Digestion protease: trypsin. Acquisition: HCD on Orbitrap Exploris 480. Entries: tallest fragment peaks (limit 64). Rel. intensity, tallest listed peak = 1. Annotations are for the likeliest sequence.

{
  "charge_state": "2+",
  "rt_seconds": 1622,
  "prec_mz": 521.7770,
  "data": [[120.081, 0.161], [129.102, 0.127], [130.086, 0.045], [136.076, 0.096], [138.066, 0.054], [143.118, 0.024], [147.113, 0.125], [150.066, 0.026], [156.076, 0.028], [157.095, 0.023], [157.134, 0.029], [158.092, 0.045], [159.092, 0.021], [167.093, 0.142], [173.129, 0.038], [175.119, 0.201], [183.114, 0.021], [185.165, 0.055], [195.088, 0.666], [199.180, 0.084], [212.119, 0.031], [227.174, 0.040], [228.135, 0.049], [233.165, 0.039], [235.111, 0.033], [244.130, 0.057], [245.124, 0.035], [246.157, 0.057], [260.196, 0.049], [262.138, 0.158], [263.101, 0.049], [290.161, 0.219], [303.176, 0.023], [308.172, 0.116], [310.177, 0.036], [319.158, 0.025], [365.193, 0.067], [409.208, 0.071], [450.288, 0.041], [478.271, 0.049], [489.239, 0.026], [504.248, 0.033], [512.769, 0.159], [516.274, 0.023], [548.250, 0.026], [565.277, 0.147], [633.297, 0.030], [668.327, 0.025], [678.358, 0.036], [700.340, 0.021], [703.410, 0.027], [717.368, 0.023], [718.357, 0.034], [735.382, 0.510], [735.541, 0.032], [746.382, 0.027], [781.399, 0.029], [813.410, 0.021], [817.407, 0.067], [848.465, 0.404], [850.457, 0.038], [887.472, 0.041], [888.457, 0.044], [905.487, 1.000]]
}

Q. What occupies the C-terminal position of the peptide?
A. Arginine, i.e. R.

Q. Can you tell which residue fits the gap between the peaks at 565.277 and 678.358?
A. The peaks are 113.081 apart, matching leucine or isoleucine (L/I) with residue mass 113.084.

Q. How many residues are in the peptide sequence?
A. A total of 10 residues.

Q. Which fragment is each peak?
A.
- y(1)-NH3, 158.09
- a(2), 167.09
- y(1), 175.12
- b(2), 195.09
- internal GLG, 228.14
- y(2)-NH3, 245.12
- b(3)-H2O, 290.16
- b(3), 308.17
- b(4), 365.19
- b(5), 478.27
- prec-H2O^2, 512.77
- y(5)-NH3, 548.25
- y(5), 565.28
- y(6), 678.36
- y(7)-H2O, 717.37
- y(7)-NH3, 718.36
- y(7), 735.38
- b(8), 781.40
- y(8), 848.47
- y(9)-H2O, 887.47
- y(9)-NH3, 888.46
- y(9), 905.49

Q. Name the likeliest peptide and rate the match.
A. HGLGISCLSR
Certainty: 0.99
Also possible: none close